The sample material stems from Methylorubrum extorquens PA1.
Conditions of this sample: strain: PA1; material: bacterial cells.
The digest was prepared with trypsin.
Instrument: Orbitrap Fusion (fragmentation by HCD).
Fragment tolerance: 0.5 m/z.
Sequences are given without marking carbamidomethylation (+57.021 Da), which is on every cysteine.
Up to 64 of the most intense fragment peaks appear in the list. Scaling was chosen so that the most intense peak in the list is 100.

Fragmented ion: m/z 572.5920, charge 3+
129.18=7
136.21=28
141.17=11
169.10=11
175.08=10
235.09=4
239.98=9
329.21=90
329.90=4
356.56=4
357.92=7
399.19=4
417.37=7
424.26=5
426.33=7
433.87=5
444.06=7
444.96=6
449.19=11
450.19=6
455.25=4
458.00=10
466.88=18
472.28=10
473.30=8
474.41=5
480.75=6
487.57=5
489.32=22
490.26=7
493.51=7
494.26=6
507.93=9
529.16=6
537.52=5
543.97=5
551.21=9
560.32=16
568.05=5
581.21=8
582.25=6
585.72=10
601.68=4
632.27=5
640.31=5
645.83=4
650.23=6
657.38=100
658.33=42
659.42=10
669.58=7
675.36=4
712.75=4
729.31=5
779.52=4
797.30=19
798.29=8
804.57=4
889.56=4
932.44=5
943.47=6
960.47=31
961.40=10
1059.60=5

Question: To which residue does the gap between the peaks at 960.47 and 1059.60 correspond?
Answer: The residue matching the gap of 99.13 is valine (V), residue mass 99.07.

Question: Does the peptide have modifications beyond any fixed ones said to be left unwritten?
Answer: Negative.

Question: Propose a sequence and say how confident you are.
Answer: ADEHQSEYVPANAER
Chance of being right: 99%

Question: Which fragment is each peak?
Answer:
y6	657.38
y6(2+)	329.21
y6 isotope	658.33
b8	960.47
Imm-Y	136.21
y4	489.32
b7	797.30
y5	560.32
b2-H2O	169.10
b8 isotope	961.40
y1	175.08
b5	581.21
b7 isotope	798.29
y4 isotope	490.26
b8(2+)	480.75
b6-H2O	650.23
y11(2+)	632.27
b9	1059.60
b7(2+)	399.19

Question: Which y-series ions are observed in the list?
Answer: y1, y4, y5, y6 and y11.

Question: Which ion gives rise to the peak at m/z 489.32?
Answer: m/z 489.32: y4, the last 4 residues (NAER), charge 1+.

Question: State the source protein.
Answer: Aminopeptidase (TK0001_0833, A0A2N9AJ98), residues 43 to 57 (not unique: other genes encoding it, 1).